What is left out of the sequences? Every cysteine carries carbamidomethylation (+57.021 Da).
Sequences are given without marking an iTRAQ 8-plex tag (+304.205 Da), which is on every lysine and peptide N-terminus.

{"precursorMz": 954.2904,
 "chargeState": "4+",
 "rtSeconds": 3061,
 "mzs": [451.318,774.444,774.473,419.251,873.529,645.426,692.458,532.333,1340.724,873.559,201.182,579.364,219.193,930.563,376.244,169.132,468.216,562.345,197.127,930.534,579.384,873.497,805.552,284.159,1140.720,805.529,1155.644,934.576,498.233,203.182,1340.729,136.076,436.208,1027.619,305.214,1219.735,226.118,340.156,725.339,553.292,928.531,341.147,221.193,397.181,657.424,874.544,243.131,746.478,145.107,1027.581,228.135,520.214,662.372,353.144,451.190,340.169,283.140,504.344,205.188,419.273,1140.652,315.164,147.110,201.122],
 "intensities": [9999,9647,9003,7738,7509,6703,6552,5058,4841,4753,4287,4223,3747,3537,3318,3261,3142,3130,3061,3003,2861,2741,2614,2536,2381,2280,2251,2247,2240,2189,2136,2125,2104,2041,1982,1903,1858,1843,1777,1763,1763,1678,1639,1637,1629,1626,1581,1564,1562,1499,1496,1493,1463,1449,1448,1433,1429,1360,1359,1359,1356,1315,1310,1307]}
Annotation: 451.318 [y1], 579.384 [y2], 692.458 [y3], 805.552 [y4], 934.576 [y5], 1219.735 [y8], 419.251 [b1], 532.333 [b2], 645.426 [b3], 774.473 [b4], 873.529 [b5], 930.563 [b6], 1027.619 [b7], 1340.729 [b10], 562.345 [y2-NH3], 504.344 [a2], 283.140 [GPQ internal], 284.159 [SPV internal], 315.164 [SQV internal], 397.181 [GPQN internal], 498.233 [PQNAS internal], 305.214 [cleaved tag]
Top candidate: NILEVGPQNASQVTLSSPVLNEGDLELLQK (0.90)
Formula: C153[13C]14H281N43[15N]2O55 | Theoretical neutral mass: 3813.0985 Da | Precursor error: +8.9 ppm | Explained intensity: 46% | Bond coverage: 14 of 29 | Precursor neutral mass: 3813.132 Da

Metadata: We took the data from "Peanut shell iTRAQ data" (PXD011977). The sample material stems from Arachis hypogaea. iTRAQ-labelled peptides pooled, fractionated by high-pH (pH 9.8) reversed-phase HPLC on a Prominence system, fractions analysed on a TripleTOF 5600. Experimental condition: run type: fraction series; material: shell; extract: high-pH reversed-phase peptide fraction; itraq channels: mixed treatment conditions. Proteolytic enzyme: trypsin. MS instrument: TripleTOF 5600.